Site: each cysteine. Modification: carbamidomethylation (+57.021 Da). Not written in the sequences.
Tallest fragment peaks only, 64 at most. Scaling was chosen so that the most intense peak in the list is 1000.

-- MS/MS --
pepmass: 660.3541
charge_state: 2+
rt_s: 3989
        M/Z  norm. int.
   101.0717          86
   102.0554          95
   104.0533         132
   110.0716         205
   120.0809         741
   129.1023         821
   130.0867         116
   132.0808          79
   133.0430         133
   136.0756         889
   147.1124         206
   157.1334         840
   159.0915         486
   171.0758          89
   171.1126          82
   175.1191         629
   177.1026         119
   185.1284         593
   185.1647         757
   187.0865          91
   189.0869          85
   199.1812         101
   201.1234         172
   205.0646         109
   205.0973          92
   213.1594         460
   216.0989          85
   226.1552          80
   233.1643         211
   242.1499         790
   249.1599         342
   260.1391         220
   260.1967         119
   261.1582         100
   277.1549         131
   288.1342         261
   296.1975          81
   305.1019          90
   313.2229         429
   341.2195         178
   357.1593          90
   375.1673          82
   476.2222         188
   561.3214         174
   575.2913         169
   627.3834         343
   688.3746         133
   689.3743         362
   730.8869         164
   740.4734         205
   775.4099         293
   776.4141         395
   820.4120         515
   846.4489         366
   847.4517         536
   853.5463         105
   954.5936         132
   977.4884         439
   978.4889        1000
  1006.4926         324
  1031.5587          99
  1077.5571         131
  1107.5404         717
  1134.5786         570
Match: IVTWMQSWIR
Assignment confidence: highly likely, 90%
Modifications: none | Molecular formula: C62H94N16O14S | Calculated mass: 1318.6856 Da | Error: +6.1 ppm | Intensity explained: 24% | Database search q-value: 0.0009 | Protein's organism: Psylliodes chrysocephalus | Residues whose order the peaks leave open: I1-V2, Q6-I9
Peak identities: {"y_1": 175.1191, "y_5": 689.3743, "y_6": 820.4120, "y_7": 1006.4926, "y_8": 1107.5404, "b_2": 213.1594, "b_3-H2O": 296.1975, "a_2": 185.1647, "imm Q": 101.0717, "imm M": 104.0533, "imm W": 159.0915}
Probably mixed in: ALGVMASLVWDR, charge 2, m/z 659.35; its peaks: b_2 185.1284, b_3 242.1499, b_4 341.2195, y_3 476.2222, y_4 575.2913, y_5 688.3746, y_6 775.4099, y_7 846.4489, y_8 977.4884

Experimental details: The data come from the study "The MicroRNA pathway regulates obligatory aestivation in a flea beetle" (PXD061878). The sample was sourced from Psylliodes chrysocephalus. Sample details: material: whole body, adult females (pool of 4). Protease: trypsin. Data were collected with HCD fragmentation on Q Exactive.